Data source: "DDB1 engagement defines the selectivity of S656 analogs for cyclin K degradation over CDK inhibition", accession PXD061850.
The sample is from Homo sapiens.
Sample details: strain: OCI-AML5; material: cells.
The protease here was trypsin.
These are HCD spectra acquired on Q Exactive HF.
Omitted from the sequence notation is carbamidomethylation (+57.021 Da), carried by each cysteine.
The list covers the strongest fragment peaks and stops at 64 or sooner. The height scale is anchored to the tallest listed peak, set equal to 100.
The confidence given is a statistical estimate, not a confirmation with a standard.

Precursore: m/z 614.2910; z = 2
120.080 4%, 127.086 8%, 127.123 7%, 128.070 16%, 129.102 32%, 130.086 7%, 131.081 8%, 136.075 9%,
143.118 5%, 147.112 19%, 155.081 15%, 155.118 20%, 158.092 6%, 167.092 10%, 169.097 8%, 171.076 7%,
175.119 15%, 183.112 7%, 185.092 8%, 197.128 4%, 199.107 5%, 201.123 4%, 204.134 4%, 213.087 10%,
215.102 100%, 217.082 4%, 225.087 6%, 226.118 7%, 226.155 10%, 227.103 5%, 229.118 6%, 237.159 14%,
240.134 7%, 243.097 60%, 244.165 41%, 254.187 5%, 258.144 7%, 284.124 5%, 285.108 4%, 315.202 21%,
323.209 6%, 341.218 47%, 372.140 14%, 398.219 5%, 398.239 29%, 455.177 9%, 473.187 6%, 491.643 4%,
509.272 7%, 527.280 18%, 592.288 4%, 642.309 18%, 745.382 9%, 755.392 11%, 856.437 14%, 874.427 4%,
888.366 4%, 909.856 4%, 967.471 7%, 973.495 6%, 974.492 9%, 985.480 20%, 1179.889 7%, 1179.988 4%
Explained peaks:
GP-CO internal: 127.086
y1-H2O: 129.102
y1-NH3: 130.086
y1: 147.112
GP internal: 155.081
LD-CO internal: 201.123
a2: 215.102
b2-H2O: 225.087
y2-H2O: 226.155
LD internal: 229.118
b2: 243.097
y2: 244.165
EGP internal: 284.124
y3-H2O: 323.209
y3: 341.218
b3: 372.140
y4: 398.239
b4-H2O: 455.177
b4: 473.187
y5-H2O: 509.272
y5: 527.280
y6: 642.309
y7: 755.392
y8: 856.437
y9-H2O: 967.471
y9: 985.480
Candidate peptides:
1. [+26.0157]-SEETLDEGPPK (confidence 85%)
Modified residues: an acetaldehyde adduct on the N-terminus; Calculated mass: 1226.5667 Da; Precursor mass error: +0.6 ppm; Matched intensity: 64%; Bond coverage: 9 of 10; Source protein: Peptidyl-prolyl cis-trans isomerase FKBP3 (FKBP3, Q00688); Protein positions: 100-110; Precursor neutral mass: 1226.567 Da; Residues whose order the peaks leave open: S1-E2